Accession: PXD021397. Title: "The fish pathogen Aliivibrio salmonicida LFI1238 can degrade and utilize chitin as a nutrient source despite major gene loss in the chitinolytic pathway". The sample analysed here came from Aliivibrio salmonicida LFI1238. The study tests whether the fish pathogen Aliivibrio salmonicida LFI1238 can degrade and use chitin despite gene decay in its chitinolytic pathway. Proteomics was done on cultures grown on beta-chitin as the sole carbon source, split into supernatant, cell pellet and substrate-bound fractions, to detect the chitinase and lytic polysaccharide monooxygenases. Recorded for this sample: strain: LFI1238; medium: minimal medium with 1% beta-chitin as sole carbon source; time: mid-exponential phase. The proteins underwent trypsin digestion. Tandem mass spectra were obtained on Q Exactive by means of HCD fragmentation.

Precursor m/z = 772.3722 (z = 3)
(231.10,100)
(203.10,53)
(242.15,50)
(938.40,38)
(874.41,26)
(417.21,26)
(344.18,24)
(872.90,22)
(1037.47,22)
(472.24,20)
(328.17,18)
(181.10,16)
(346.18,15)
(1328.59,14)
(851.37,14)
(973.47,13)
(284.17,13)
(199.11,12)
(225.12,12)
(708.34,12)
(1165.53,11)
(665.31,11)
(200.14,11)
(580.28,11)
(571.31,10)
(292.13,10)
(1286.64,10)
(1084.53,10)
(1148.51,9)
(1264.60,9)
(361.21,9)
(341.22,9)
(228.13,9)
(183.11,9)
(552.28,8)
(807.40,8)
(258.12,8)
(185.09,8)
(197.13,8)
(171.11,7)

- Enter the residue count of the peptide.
  20 residues in total.

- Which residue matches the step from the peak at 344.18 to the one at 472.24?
  For a gap of 128.06, the match is glutamine (Q), with residue mass 128.06.

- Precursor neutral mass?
  Neutral mass = 3 × (m/z − 1.00728) = 2314.095 Da.

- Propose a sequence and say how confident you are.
  #1 TELQVPTFAYQVSGEYAM(+15.99)HK (99%)

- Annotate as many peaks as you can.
  171.11: int PT-CO
181.10: int PT-H2O
197.13: int VP
199.11: int PT
200.14: int QV-CO
203.10: a2+
228.13: int QV
231.10: b2+
242.15: int LQ
284.17: y2+
292.13: int YQ
328.17: int PTF-H2O
341.22: int LQV
344.18: b3+
346.18: int PTF
417.21: int PTFA
472.24: b4+
571.31: b5+
580.28: int PTFAY
665.31: y5+
708.34: int PTFAYQ
851.37: y7+
872.90: y15++
874.41: y8-CH4SO+
938.40: y8+
973.47: y9-CH4SO+
1037.47: y9+
1148.51: y10-NH3+
1165.53: y10+
1264.60: y11-CH4SO+
1328.59: y11+

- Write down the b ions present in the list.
  b2, b3, b4 and b5.

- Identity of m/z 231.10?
  At m/z 231.10 the ion is b2+, which denotes the first 2 residues (TE), charge 1+.

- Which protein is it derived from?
  Delta-aminolevulinic acid dehydratase (hemB, B6EHB2), residues 273 to 292.

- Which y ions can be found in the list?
  y2, y5, y7, y8, y9, y10, y11 and y15.